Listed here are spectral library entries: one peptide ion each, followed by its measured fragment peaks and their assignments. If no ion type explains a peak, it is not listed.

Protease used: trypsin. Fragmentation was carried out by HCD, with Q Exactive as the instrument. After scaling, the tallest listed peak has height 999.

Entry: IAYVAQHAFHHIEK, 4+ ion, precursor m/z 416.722
```text
136.076=999 imm(Y)
129.102=776 y1-H2O
207.112=331 AY-CO internal
157.133=243 a2
235.144=221 YV-CO internal
120.081=189 imm(F)
147.113=157 y1
130.086=134 y1-NH3
258.144=131 y2-H2O
143.118=125 VA-CO internal
235.109=99 AY internal
526.300=96 y4
185.128=95 b2
276.155=79 y2
251.150=79 HI internal
881.462=65 y7
493.230=65 HAFH internal
223.155=63 HI-CO internal
209.103=61 HA internal
337.160=60 AQH internal
810.425=57 y6
263.138=57 YV internal
389.241=55 y3
1018.514=54 y8
663.353=54 y5
509.763=53 y8^2
171.112=46 VA internal
```
ID confidence: almost certain

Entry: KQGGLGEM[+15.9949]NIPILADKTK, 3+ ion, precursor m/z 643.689
```text
129.102=999 y1-H2O
885.541=568 y8
120.081=241 b2-H2O^2
675.403=240 y6
931.428=217 b9
670.352=184 b7
510.294=147 PILAD internal
376.256=134 y3
324.229=131 IPI internal
562.320=127 y5
484.289=116 b5
638.390=103 PILADK internal
240.134=91 b2-NH3
817.387=91 b8
147.113=90 y1
491.285=86 y4
248.161=79 y2
130.087=78 y1-NH3
230.150=73 y2-H2O
334.106=67 GEM[+15.9949] internal
867.432=65 b9-CH4SO
395.266=62 PILA internal
```
ID confidence: almost certain